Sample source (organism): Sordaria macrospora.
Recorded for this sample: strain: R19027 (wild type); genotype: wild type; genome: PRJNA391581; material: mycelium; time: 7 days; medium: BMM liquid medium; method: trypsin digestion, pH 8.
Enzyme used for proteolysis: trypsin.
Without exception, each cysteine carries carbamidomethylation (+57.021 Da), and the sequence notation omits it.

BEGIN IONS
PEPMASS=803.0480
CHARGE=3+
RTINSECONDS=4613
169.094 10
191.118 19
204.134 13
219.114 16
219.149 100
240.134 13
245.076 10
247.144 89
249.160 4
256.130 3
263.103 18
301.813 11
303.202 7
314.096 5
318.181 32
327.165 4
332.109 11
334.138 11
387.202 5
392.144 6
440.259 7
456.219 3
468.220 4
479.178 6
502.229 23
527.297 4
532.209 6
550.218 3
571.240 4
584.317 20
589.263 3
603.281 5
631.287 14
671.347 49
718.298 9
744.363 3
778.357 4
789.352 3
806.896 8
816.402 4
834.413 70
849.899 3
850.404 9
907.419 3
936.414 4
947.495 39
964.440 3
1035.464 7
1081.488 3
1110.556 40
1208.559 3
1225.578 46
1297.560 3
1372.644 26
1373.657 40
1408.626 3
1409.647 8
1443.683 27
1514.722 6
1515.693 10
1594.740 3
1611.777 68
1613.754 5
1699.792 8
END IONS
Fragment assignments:
mz,ion
191.118,internal-FA-CO
204.134,y(2)
219.114,internal-FA
219.149,a(2)
240.134,internal-PAA
245.076,internal-DE
247.144,b(2)
256.130,internal-SPA
263.103,internal-FD
303.202,y(3)
314.096,internal-DES-H2O
318.181,b(3)
327.165,internal-SPAA
332.109,internal-DES
334.138,internal-AFD
387.202,internal-PAAF
392.144,internal-FDE
440.259,y(4)
479.178,internal-FDES
502.229,internal-PAAFD
527.297,y(5)
584.317,y(6)
671.347,y(7)
816.402,y(8)-H2O
834.413,y(8)
849.899,y(16)(2+)
947.495,y(9)
964.440,b(9)
1035.464,b(10)
1110.556,y(10)
1208.559,y(11)-NH3
1225.578,y(11)
1297.560,b(12)
1372.644,y(12)
1373.657,y(12) 13C
1443.683,y(13)
1514.722,y(14)
1594.740,y(15)-NH3
1611.777,y(15)
First choice: VFAFDESPAAFDYLYSGSHVGK
Certainty: very strong
Modifications: none
Elemental formula: C113H155N25O34
Calculated mass: 2406.1168 Da
Mass error: +2.2 ppm
Intensity explained: 85%
Cleavages seen: 17 of 21
Species: Sordaria macrospora
Neutral mass: 2406.122 Da